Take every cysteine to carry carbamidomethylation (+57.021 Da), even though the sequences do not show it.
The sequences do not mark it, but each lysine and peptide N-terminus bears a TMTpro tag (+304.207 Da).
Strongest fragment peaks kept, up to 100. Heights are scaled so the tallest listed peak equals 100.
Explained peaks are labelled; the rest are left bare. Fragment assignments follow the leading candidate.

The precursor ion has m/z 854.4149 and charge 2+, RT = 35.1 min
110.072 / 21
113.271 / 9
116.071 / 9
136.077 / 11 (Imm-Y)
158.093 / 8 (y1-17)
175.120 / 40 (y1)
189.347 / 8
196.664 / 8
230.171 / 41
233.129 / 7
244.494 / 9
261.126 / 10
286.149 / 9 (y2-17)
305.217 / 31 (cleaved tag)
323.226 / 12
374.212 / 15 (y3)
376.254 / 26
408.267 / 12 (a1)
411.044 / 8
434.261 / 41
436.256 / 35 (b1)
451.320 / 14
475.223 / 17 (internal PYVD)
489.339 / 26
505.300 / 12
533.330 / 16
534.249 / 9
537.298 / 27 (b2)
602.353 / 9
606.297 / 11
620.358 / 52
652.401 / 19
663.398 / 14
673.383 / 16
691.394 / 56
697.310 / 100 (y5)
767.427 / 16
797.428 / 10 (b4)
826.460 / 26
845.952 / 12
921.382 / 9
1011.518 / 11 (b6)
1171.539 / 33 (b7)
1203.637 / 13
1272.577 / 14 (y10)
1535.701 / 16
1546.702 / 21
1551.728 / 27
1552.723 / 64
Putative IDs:
- MTPYVDCYAQR (confidence 99%)
Modified residues: only the fixed ones | Calculated mass: 1706.8081 Da | Bond coverage: 7 of 10 | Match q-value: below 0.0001 | Species: Mus musculus | Order not shown by the fragments: P3-Y4, V5-D6, A9-Q10

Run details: The sample analysed here came from Mus musculus. The sample: material: medial prefrontal cortex. The protein sample was treated with trypsin for digestion. MS/MS acquired on Orbitrap Fusion Lumos.